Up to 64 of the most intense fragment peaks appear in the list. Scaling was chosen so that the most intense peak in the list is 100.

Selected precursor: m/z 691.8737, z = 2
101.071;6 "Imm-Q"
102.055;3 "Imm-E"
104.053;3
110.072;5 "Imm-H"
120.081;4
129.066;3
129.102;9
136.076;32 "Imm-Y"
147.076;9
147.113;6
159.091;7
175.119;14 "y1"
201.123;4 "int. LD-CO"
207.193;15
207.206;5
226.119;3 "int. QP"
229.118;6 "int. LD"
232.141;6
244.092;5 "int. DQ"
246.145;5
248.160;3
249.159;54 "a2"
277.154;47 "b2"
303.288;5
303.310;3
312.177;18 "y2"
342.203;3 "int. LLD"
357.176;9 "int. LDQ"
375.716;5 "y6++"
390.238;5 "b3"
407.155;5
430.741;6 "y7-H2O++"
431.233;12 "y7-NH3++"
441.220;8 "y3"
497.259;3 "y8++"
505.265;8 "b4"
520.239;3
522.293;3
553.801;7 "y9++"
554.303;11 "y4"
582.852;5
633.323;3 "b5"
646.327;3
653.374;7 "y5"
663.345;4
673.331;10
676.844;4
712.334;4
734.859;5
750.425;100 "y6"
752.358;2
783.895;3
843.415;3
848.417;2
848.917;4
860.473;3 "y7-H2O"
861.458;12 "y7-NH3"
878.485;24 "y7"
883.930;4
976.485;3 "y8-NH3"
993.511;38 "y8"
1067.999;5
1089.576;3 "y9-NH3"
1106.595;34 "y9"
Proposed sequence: YLLDQPVIEHR
Certainty: near certain, 99%
Other candidates: n/a
Modifications: none
Formula: C63H99N17O18
Theoretical neutral mass: 1381.7354 Da
Matched intensity: 77%
Protein match: Ribosomal biogenesis protein LAS1L (Las1l, A2BE28)
Protein positions: 715-725
Organism: Mus musculus
Precursor neutral mass: 1381.733 Da
Peptide ends: one end was not made by the enzyme
Order not shown by the fragments: Y1-L2

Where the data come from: The sample under study is from Mus musculus. The study asks how Fgf/Erk signalling inhibition in mouse trophoblast stem cells turns the repressor Erf into a partner of the NCoR1/2 co-repressor complex to drive differentiation. Flag-tagged Erf or Tbl1x was pulled down from nuclear extracts of PD0325901-treated cells and interactors were identified by mass spectrometry. These two runs are Tbl1x-3xFlag pull-downs after PD treatment. The sample: strain: TSGFP trophoblast stem cell line; material: trophoblast stem cells; genotype: Tbl1x-3xFlag overexpression; treatment: PD0325901; dose: 3 µM; extract: anti-FLAG co-immunoprecipitation of nuclear extract, on-bead digest; method: Q Exactive HF. Proteolytic enzyme: trypsin. Peptides were fragmented with HCD.